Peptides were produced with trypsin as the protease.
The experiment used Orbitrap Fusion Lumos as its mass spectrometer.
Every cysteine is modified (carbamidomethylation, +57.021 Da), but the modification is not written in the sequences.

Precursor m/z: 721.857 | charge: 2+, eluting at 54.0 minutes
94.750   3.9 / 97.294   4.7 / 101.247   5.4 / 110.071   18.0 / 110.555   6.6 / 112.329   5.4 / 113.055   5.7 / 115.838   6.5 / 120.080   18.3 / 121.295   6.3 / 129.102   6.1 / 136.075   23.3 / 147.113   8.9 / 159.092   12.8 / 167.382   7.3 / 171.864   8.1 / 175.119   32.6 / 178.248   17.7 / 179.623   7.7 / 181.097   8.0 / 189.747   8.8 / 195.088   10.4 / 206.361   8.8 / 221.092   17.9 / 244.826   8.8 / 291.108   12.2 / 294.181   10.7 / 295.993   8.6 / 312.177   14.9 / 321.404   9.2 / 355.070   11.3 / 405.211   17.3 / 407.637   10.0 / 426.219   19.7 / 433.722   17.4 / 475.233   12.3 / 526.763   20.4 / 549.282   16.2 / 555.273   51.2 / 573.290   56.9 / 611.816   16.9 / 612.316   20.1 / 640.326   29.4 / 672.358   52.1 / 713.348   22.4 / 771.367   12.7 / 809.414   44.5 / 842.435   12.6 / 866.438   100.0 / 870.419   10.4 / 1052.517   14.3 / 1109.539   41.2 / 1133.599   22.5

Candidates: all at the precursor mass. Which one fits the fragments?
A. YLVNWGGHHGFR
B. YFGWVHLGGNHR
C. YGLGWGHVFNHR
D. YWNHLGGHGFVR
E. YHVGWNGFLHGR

Candidate C, YGLGWGHVFNHR.

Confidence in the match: 0.99
Ion assignments:
866.438  y7
573.290  y4
672.358  y5
555.273  y9(2+)
809.414  y6
1109.539  y9
175.119  y1
640.326  y11(2+)
136.075  imm Y
713.348  p-17(2+)
526.763  y8(2+)
612.316  y10(2+) M+1
426.219  y3
120.080  imm F
110.071  imm H
221.092  b2
433.722  y7(2+)
405.211  y6(2+)
611.816  y10(2+)
312.177  y2
1052.517  y8
159.092  imm W
842.435  a8
195.088  GH internal
870.419  b8